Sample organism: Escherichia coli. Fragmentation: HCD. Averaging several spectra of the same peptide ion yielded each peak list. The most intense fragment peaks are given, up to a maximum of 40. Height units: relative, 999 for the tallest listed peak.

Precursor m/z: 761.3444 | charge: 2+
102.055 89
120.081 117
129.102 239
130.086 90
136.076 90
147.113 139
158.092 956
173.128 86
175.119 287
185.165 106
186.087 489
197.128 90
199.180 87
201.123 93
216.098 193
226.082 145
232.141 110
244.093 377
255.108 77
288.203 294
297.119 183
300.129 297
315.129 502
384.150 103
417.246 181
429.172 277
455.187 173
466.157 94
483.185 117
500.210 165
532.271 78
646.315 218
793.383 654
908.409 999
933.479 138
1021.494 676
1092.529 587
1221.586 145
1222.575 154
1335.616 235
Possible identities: {"[Carboxymethyl]-GANEAIDFNDELR": "confident, 99%"}
Modified residues: carboxymethylation on the N-terminus | Formula: C63H96N18O26 | Calculated monoisotopic mass: 1520.6743 Da | Protein: Lysine--tRNA ligase, heat inducible (lysU, P0A8N5) | Position in protein: 8-20 | Organism: Escherichia coli | Stretches of unproven order: G1-A2, N3-E4
Peak annotations:
102.055 89 imm. E
120.081 117 imm. F
129.102 239 unassigned
130.086 90 unassigned
136.076 90 unassigned
147.113 139 unassigned
158.092 956 y1-17
173.128 86 unassigned
175.119 287 y1
185.165 106 unassigned
186.087 489 int(AN)
197.128 90 unassigned
199.180 87 unassigned
201.123 93 unassigned
216.098 193 int(NE-28)
226.082 145 int(NE-18)
232.141 110 unassigned
244.093 377 int(NE)
255.108 77 unassigned
288.203 294 y2
297.119 183 int(ANE-18)
300.129 297 unassigned
315.129 502 int(ANE)
384.150 103 unassigned
417.246 181 y3
429.172 277 unassigned
455.187 173 unassigned
466.157 94 unassigned
483.185 117 b5-18
500.210 165 unassigned
532.271 78 y4
646.315 218 y5
793.383 654 y6
908.409 999 y7
933.479 138 unassigned
1021.494 676 y8
1092.529 587 y9
1221.586 145 unassigned
1222.575 154 unassigned
1335.616 235 y11